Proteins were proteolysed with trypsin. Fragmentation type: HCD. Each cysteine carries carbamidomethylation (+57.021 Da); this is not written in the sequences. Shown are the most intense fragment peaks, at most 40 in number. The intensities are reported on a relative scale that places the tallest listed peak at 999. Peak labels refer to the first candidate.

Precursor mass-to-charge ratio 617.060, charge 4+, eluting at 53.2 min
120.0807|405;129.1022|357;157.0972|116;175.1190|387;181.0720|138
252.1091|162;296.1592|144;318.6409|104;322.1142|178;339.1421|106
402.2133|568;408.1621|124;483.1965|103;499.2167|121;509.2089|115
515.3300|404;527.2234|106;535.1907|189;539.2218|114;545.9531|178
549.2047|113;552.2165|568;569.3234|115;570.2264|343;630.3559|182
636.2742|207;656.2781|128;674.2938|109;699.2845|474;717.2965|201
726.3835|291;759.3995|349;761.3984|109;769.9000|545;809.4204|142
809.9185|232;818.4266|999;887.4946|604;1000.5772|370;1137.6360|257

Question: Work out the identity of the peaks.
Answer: 818.4266 [y14^2+]; 887.4946 [y7]; 552.2165 [b6-H2O]; 769.9000 [y13^2+]; 699.2845 [b7-H2O]; 120.0807 [immonium F]; 515.3300 [y4]; 175.1190 [y1]; 1000.5772 [y8]; 759.3995 [y6]; 570.2264 [b6]; 726.3835 [y12^2+]; 1137.6360 [y9]; 809.9185 [y14-NH3^2+]; 636.2742 [internal PSANEH]; 717.2965 [b7]; 630.3559 [y5]; 545.9531 [y14^3+]; 252.1091 [b2]; 809.4204 [y14-H2O^2+]; 181.0720 [b1]; 656.2781 [b13-NH3^2+]; 408.1621 [b4-H2O]; 499.2167 [internal PSANE]; 569.3234 [y9^2+]; 339.1421 [b3]; 483.1965 [b5]

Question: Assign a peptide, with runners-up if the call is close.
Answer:
- (+43.01)-HASSGSFLPSANEHLKEDLNLR (confidence 99%)

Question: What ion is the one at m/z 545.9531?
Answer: m/z 545.9531 = y14^3+; the last 14 residues (PSANEHLKEDLNLR), charge 3+.

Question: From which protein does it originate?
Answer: Glutaredoxin-3 (GLRX3, O76003), residues 115 to 136.